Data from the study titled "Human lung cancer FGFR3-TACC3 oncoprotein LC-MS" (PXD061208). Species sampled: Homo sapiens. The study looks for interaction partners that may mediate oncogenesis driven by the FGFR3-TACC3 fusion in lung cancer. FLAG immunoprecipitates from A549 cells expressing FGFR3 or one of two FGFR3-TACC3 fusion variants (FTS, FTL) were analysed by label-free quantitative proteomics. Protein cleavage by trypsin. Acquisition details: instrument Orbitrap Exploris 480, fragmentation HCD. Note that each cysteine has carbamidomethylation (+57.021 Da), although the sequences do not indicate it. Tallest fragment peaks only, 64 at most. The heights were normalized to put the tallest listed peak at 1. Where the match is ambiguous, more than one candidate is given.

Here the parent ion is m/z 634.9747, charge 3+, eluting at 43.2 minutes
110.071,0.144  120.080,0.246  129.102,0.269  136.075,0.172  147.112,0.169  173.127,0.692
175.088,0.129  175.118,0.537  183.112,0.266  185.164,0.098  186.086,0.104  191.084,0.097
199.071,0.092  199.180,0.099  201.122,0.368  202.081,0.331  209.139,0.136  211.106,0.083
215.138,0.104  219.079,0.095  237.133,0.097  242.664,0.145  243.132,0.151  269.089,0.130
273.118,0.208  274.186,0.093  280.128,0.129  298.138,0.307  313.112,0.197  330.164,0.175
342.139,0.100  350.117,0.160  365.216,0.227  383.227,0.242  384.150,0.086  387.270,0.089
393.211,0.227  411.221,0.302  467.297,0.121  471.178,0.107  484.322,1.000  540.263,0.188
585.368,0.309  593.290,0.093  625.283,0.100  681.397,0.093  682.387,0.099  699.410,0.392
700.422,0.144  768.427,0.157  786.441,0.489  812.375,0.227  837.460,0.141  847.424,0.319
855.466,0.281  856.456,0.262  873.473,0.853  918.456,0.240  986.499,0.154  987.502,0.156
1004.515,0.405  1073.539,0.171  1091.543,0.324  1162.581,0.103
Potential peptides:
- [Gln->pyro-Glu]-QVSLESNASMSSNTPLVR (very high, 99%)
Monoisotopic mass: 1901.9153 Da
Precursor error: -6.8 ppm
Cleavages seen: 15 of 17
Source protein: Fibroblast growth factor receptor 3 (FGFR3, P22607)
Protein's organism: Homo sapiens
Order not fixed by the main ion series: Q1-V2, S6-N7
Ion assignments: 175.118 [y1], 274.186 [y2], 387.270 [y3], 484.322 [y4], 242.664 [y4++], 585.368 [y5], 699.410 [y6], 786.441 [y7], 873.473 [y8], 1004.515 [y9], 1091.543 [y10], 1162.581 [y11], 211.106 [b2], 298.138 [b3], 411.221 [b4], 540.263 [b5], 812.375 [b8], 467.297 [y4-NH3], 681.397 [y6-H2O], 682.387 [y6-NH3], 768.427 [y7-H2O], 855.466 [y8-H2O], 986.499 [y9-H2O], 1073.539 [y10-H2O], 280.128 [b3-H2O], 393.211 [b4-H2O], 183.112 [a2], 383.227 [a4], 173.127 [SL-CO internal], 186.086 [NA internal], 191.084 [SM-CO internal], 201.122 [SL internal], 202.081 [SN internal], 215.138 [LE-CO internal], 219.079 [SM internal], 243.132 [LE internal], 273.118 [SNA internal], 330.164 [SLE internal], 987.502 [y9-H2O isotope]